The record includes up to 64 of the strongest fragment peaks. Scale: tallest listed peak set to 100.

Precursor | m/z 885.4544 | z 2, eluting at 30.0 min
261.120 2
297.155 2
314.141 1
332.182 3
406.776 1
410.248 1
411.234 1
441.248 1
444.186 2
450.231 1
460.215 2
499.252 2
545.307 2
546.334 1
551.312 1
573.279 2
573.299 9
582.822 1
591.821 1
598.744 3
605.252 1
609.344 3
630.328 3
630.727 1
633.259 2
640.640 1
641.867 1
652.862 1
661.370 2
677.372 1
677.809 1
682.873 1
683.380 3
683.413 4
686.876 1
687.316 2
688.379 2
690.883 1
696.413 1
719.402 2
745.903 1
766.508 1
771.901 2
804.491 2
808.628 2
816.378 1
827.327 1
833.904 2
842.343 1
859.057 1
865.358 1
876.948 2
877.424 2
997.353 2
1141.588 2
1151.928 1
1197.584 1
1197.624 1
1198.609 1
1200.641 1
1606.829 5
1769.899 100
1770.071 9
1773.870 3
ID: YPAQIGPGVYDIHSPR (low)
Measured neutral mass: 1768.894 Da
Identified fragments:
261.12	b2
460.22	b4
545.31	a5
573.30	b5
609.34	y5
630.33	b6
876.95	precursor-17^2+
1197.58	y11
1606.83	y15

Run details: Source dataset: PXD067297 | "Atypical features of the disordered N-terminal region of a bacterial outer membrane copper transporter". The sample comes from Caulobacter vibrioides NA1000. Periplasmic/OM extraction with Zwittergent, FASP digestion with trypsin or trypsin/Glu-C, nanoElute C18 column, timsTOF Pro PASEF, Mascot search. Recorded for this sample: strain: NA1000; medium: PYE. Digestion enzyme: trypsin. Instrument | timsTOF Pro.